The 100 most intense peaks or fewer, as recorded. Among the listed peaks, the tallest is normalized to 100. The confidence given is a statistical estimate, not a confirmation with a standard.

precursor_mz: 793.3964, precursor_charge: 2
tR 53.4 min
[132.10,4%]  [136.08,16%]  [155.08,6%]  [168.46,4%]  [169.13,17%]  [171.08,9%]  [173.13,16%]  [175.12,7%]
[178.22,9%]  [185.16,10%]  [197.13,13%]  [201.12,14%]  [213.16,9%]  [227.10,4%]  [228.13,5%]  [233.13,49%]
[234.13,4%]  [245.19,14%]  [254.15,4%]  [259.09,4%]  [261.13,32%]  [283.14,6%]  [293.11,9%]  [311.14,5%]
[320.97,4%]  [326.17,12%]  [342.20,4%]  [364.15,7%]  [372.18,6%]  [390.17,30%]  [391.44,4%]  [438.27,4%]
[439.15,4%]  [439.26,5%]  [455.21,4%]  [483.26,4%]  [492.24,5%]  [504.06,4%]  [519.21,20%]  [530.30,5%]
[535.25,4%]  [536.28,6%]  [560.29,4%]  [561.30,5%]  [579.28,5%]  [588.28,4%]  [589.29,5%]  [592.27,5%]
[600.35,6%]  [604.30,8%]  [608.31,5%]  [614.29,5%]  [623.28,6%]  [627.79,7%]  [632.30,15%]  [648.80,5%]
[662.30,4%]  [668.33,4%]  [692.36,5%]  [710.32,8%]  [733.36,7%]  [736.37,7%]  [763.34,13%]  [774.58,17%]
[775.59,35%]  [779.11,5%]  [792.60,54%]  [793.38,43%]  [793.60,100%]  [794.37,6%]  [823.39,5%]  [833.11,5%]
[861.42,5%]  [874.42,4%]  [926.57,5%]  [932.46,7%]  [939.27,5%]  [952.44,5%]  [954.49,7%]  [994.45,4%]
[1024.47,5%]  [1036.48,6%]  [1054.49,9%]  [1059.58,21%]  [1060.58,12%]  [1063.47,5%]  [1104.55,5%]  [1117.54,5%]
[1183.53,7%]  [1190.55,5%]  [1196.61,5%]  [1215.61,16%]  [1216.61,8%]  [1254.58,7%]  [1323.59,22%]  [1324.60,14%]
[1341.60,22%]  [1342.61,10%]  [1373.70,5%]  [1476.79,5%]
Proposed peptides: {"M[+15.9949]LEEIMKYEASIL": "confident"}
Explained intensity: 37%
Bonds covered: 10 of 12
Taxon: Homo sapiens
Cleavage: one end was not made by the enzyme
Ions assigned:
y_1: 132.10
imm Y: 136.08
b_2-CH4SO: 197.13
a_2: 233.13
a_2 isotope: 234.13
y_2: 245.19
b_2: 261.13
b_3-CH4SO: 326.17
int YEA: 364.15
int LEE: 372.18
b_3: 390.17
b_4-CH4SO: 455.21
int KYEA: 492.24
b_4: 519.21
b_9++: 592.27
a_5: 604.30
b_5-H2O: 614.29
b_10++: 627.79
b_5: 632.30
b_11-H2O++: 662.30
b_6: 763.34
y_8: 954.49
b_8-H2O: 1036.48
b_8: 1054.49
b_9: 1183.53
y_10: 1196.61
b_10: 1254.58
b_11-H2O: 1323.59
b_11-H2O isotope: 1324.60
b_11: 1341.60
b_11 isotope: 1342.61

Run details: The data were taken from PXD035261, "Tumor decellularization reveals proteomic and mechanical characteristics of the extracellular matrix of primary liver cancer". Species: Homo sapiens. Enzyme used for proteolysis: trypsin. The spectra come from Orbitrap Fusion Lumos, and fragmentation was by HCD.